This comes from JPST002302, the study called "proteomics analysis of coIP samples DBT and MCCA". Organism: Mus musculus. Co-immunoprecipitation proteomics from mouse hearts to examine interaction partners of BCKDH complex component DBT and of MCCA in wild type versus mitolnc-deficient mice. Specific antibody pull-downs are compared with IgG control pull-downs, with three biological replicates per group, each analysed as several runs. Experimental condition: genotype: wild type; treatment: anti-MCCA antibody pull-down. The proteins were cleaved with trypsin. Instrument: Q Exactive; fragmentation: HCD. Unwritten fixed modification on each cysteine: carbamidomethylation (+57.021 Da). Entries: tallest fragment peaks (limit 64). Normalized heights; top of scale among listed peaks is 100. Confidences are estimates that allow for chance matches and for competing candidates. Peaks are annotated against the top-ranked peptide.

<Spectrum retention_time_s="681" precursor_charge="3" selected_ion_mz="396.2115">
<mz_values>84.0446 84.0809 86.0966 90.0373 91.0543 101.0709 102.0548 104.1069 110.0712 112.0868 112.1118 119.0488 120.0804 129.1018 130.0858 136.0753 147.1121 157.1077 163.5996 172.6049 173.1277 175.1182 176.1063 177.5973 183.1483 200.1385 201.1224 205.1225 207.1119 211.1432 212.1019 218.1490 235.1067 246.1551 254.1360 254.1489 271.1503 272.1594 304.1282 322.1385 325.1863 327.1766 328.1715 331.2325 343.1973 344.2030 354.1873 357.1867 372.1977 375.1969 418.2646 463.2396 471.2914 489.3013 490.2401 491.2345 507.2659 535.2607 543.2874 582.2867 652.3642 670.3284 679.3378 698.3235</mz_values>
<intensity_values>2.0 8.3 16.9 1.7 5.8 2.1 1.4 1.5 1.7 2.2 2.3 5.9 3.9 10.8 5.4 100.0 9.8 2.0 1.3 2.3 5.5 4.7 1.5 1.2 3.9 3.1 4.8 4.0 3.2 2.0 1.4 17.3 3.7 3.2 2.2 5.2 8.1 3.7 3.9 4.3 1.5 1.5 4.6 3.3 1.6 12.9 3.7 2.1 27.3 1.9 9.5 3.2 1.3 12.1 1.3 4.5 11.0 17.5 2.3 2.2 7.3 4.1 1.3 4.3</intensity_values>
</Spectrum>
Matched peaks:
84.0809  K-NH3 immonium
86.0966  L/I immonium
112.0868  R-NH3 immonium
129.1018  y1-H2O
130.0858  y1-NH3
136.0753  Y immonium
147.1121  y1
177.5973  b3-H2O²⁺
200.1385  y2-H2O
201.1224  y2-NH3
207.1119  int(YA-CO)
218.1490  y2
235.1067  int(YA)
254.1489  int(ASI-H2O)
271.1503  b2
272.1594  int(ASI)
304.1282  int(YAS-H2O)
322.1385  int(YAS)
331.2325  y3
343.1973  int(ASIA)
344.2030  a3
354.1873  b3-H2O
372.1977  b3
418.2646  y4
471.2914  y5-H2O
489.3013  y5
507.2659  a4
535.2607  b4
652.3642  y6
670.3284  a5
698.3235  b5
Proposed peptide: RNTYYASIAK, probability 99%
Modified residues: none | Formula: C53H83N15O16 | Share of listed intensity explained: 79% | Cleavages seen: 8 of 9 | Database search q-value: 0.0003 | From protein: Medium-chain specific acyl-CoA dehydrogenase, mitochondrial (Acadm, P45952) | Taxon: Mus musculus | Neutral mass: 1185.613 Da